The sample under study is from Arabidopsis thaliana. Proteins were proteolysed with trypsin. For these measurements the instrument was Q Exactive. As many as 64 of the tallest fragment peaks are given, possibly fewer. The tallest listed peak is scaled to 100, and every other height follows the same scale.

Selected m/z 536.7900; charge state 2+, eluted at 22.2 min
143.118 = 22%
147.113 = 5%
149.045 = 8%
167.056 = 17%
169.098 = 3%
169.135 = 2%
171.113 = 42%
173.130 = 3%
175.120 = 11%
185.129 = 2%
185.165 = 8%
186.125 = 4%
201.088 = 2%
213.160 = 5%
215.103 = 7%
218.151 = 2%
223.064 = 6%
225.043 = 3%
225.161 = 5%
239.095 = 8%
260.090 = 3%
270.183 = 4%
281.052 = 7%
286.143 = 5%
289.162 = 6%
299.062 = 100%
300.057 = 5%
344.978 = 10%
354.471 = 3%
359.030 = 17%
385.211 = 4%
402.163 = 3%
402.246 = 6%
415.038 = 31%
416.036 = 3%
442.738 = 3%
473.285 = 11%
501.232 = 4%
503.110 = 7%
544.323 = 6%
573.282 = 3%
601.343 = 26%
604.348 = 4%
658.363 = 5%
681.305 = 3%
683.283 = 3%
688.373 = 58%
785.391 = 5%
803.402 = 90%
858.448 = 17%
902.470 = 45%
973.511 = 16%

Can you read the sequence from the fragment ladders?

In neutral form, the 2+ precursor at m/z 536.7900 has a mass of 1071.565 Da.

Reading the y ions from the C-terminus, with water plus a proton (19.018) as the start:
y1 175.120: +156.102 = R
y2 289.162: +114.042 = N
y3 402.246: +113.084 = L/I
y4 473.285: +71.039 = A
y5 544.323: +71.038 = A
y6 601.343: +57.020 = G
y7 688.373: +87.030 = S
y8 803.402: +115.029 = D
y9 902.470: +99.068 = V
y10 973.511: +71.041 = A
The last y ion falls 99.06 short of MH+, which corresponds to V

b-ion series, N-terminus onward, starting at 1.007 (a proton):
b2 171.113: +170.106 = maybe A + V, or G + L/I; order not shown
b3 270.183: +99.070 = V
b4 385.211: +115.028 = D

Calculated mass 1071.567 Da; matched peptide VAVDSGAAINR. Note that the steps do not separate L from I.

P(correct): 0.99
Matched peaks: 803.402: y8 | 688.373: y7 | 902.470: y9 | 171.113: b2 | 601.343: y6 | 143.118: a2 | 973.511: y10 | 473.285: y4 | 175.120: y1 | 215.103: int. VD | 544.323: y5 | 402.246: y3 | 289.162: y2 | 286.143: int. AVD | 785.391: y8-H2O | 385.211: b4 | 270.183: b3 | 442.738: y9-H2O++ | 260.090: int. DSG | 185.129: int. AI